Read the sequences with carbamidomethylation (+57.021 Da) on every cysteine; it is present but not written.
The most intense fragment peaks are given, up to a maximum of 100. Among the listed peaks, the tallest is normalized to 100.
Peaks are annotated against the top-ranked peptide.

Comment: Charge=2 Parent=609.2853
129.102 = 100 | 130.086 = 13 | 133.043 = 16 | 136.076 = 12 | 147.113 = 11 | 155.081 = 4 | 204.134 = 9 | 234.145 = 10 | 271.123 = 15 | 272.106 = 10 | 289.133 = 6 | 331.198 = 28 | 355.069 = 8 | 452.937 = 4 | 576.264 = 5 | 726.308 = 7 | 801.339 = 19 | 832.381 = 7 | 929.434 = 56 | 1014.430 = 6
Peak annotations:
147.113: y1+ +K
204.134: y2+ +G
832.381: y8+
929.434: y9+ +P
289.133: b2+ +CK
1014.430: b9+
129.102: y1-H2O+
130.086: y1-NH3+
271.123: b2-H2O+
272.106: b2-NH3+
133.043: a1+
155.081: PG internal
136.076: imm Y
Top candidate: CKPGYVTADGK plus a sodium ion in place of a proton (+21.982 Da), site not determined
Estimated confidence: 0.40
Could also be: none
Precursor neutral mass: 1216.556 Da

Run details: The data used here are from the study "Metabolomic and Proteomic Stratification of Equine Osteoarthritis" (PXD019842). The sample derives from Equus caballus. Conditions of this sample: material: synovial fluid; extract: ProteoMiner depleted. Digestion protease: trypsin. Spectra were acquired on Q Exactive.